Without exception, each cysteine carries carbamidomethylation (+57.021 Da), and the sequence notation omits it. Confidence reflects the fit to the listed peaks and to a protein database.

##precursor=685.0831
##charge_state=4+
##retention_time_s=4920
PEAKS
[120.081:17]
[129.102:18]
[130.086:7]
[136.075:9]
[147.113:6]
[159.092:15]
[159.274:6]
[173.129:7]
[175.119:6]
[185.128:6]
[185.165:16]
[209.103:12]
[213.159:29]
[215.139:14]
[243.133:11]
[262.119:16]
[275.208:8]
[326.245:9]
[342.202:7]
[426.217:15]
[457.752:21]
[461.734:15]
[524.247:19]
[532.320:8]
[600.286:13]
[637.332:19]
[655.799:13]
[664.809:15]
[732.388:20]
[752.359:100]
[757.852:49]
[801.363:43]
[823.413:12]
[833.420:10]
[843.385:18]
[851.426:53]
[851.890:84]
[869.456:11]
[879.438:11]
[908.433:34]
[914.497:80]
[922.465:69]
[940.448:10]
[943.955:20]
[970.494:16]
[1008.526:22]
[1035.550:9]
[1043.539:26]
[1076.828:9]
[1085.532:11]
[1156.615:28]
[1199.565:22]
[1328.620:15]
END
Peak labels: 147.113: y1, 275.208: y2, 732.388: y6, 869.456: y7, 970.494: y8, 1085.532: y9, 1199.565: y10, 600.286: y10^2+, 1328.620: y11, 664.809: y11^2+, 757.852: y12^2+, 801.363: y13^2+, 851.890: y14^2+, 908.433: y15^2+, 943.955: y16^2+, 209.103: b2, 524.247: b5, 637.332: b6, 752.359: b7, 851.426: b8, 426.217: b8^2+, 922.465: b9, 461.734: b9^2+, 1035.550: b10, 129.102: y1-H2O, 130.086: y1-NH3, 655.799: y11-H2O^2+, 843.385: y14-NH3^2+, 833.420: b8-H2O, 185.128: int AI, 215.139: int IT, 342.202: int DLL, 159.092: W immonium
Hits:
  AHSDLLDVAITSWENDTHAEQEKK (0.99)
Molecular formula: C117H181N33O43 | Theoretical neutral mass: 2736.2991 Da | Share of listed intensity explained: 69% | Cleavages seen: 17 of 23 | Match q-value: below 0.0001 | Protein match: protein disulfide-isomerase (TGME49_238040, S8GGD3) | Order taken from the database: A1-H2, S3-L5, A19-E22

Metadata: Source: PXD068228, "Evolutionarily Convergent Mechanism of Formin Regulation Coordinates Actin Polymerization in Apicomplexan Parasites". The sample analysed here came from Toxoplasma gondii ME49. Sample conditions: strain: ME49; extract: in-gel tryptic digest. Digestion was done with trypsin. Spectra from Orbitrap Eclipse.